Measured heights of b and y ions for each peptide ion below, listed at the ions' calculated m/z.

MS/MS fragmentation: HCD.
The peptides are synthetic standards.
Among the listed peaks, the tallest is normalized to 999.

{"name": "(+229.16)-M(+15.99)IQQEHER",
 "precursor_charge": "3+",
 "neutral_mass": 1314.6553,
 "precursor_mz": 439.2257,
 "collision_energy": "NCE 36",
 "peak_mz": [441.220, 377.206, 175.119, 570.263, 490.290, 304.162, 698.322, 221.114, 618.348, 571.279, 826.380],
 "y": [999, 909, 589, 559, 529, 460, 460, 400, 230, 110, 80],
 "ion": ["y_3", "b_1", "y_1", "y_4", "b_2", "y_2", "y_5", "y_3(2+)", "b_3", "b_7(2+)", "y_6"]}

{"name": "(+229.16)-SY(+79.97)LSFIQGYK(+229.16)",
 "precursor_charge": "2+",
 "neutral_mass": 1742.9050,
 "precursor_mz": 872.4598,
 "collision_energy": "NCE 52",
 "peak_mz": [317.202, 376.276, 560.232, 673.316, 760.348, 596.361, 539.339, 907.416, 724.419],
 "y": [999, 290, 290, 150, 80, 70, 50, 20, 10],
 "ion": ["b_1", "y_1", "b_2", "b_3", "b_4", "y_3", "y_2", "b_5", "y_4"]}

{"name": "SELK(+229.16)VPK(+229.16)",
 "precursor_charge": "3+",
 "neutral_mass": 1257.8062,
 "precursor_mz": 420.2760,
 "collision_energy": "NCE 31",
 "peak_mz": [473.328, 217.082, 687.424, 344.216, 376.276, 237.168, 465.331, 521.873, 330.166, 572.397, 786.492, 393.750],
 "y": [999, 260, 190, 150, 150, 100, 70, 70, 50, 30, 20, 10],
 "ion": ["y_2", "b_2", "b_4", "b_4(2+)", "y_1", "y_2(2+)", "y_4(2+)", "y_5(2+)", "b_3", "y_3", "b_5", "b_5(2+)"]}

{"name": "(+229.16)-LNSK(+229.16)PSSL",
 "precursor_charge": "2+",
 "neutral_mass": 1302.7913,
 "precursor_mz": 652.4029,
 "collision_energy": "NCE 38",
 "peak_mz": [451.297, 343.254, 586.856, 961.552, 543.340, 457.297, 544.329, 403.219, 847.509, 760.477, 901.587, 499.824, 219.134, 306.166, 132.102],
 "y": [999, 599, 400, 380, 360, 350, 260, 210, 200, 180, 90, 60, 50, 30, 20],
 "ion": ["b_4(2+)", "b_1", "b_7(2+)", "y_7", "b_6(2+)", "b_2", "b_3", "y_4", "y_6", "y_5", "b_4", "b_5(2+)", "y_2", "y_3", "y_1"]}

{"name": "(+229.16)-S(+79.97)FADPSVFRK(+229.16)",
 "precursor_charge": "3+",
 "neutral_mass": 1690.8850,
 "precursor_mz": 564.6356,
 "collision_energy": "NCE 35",
 "peak_mz": [481.803, 730.301, 376.276, 397.169],
 "y": [999, 70, 40, 20],
 "ion": ["y_6(2+)", "b_4", "y_1", "b_1"]}

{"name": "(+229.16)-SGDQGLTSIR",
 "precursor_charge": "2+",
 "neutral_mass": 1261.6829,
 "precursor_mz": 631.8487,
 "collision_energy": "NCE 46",
 "peak_mz": [674.331, 175.119, 489.251, 774.447, 617.309, 787.415, 317.202, 288.203, 374.224, 375.235, 476.283, 888.462, 889.474, 946.495, 975.494, 445.241],
 "y": [999, 959, 939, 390, 310, 170, 160, 130, 110, 110, 70, 60, 40, 40, 20, 10],
 "ion": ["b_5", "y_1", "b_3", "y_7", "b_4", "b_6", "b_1", "y_2", "b_2", "y_3", "y_4", "b_7", "y_8", "y_9", "b_8", "y_8(2+)"]}

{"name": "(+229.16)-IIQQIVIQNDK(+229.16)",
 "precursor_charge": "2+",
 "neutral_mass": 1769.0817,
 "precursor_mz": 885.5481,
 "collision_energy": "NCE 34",
 "peak_mz": [376.276, 343.254, 456.338, 825.540, 945.557, 712.456, 924.608, 846.488, 733.404, 584.397, 605.346, 1037.692, 1314.758, 1427.842, 1186.699, 1058.641, 1394.820, 491.303, 1165.751],
 "y": [999, 809, 529, 450, 430, 420, 410, 400, 350, 310, 240, 220, 210, 200, 190, 180, 170, 110, 90],
 "ion": ["y_1", "b_1", "b_2", "b_5", "y_6", "b_4", "b_6", "y_5", "y_4", "b_3", "y_3", "b_7", "y_9", "y_10", "y_8", "y_7", "b_10", "y_2", "b_8"]}

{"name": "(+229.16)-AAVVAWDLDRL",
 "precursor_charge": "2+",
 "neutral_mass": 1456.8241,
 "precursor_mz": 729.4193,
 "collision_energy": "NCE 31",
 "peak_mz": [516.314, 288.203, 942.525, 471.313, 570.381, 641.418, 301.207, 372.244, 663.872, 1170.636, 987.526, 1157.631, 888.457, 403.230, 827.498, 817.420, 1086.594, 631.341, 1055.609],
 "y": [999, 809, 579, 569, 490, 450, 370, 350, 280, 240, 220, 150, 130, 120, 120, 100, 80, 60, 40],
 "ion": ["y_4", "y_2", "b_7", "b_3", "b_4", "b_5", "b_1", "b_2", "b_10(2+)", "b_9", "y_8", "y_10", "y_7", "y_3", "b_6", "y_6", "y_9", "y_5", "b_8"]}

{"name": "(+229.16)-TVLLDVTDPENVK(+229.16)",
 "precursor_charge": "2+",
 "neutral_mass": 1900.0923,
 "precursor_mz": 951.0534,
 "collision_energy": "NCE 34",
 "peak_mz": [815.482, 1086.624, 771.481, 543.370, 430.286, 376.276, 331.218, 656.454, 589.387, 870.550, 1130.625, 1031.557, 475.344, 1245.652, 930.509, 971.597, 1358.736, 1471.821, 718.430, 1312.720, 1426.763, 1570.889, 1525.831],
 "y": [999, 440, 410, 310, 270, 260, 180, 180, 120, 120, 110, 100, 80, 80, 70, 60, 50, 30, 20, 20, 20, 20, 10],
 "ion": ["y_5", "b_8", "b_5", "b_3", "b_2", "y_1", "b_1", "b_4", "y_3", "b_6", "y_8", "y_7", "y_2", "y_9", "y_6", "b_7", "y_10", "y_11", "y_4", "b_10", "b_11", "y_12", "b_12"]}

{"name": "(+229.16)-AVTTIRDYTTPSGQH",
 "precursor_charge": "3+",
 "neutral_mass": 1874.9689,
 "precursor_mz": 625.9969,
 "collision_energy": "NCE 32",
 "peak_mz": [156.077, 860.957, 796.928, 676.375, 625.851, 768.417, 493.795, 525.242, 301.207, 341.157, 602.371, 400.276, 501.323, 575.327, 284.135, 428.189, 436.282, 727.337, 1351.742, 1592.848],
 "y": [999, 649, 240, 210, 200, 130, 110, 100, 40, 40, 40, 30, 30, 30, 20, 20, 20, 20, 20, 10],
 "ion": ["y_1", "b_14(2+)", "b_13(2+)", "b_10(2+)", "b_9(2+)", "b_12(2+)", "b_7(2+)", "y_5", "b_1", "y_3", "b_4", "b_2", "b_3", "b_8(2+)", "y_2", "y_4", "b_6(2+)", "y_7", "b_10", "b_13"]}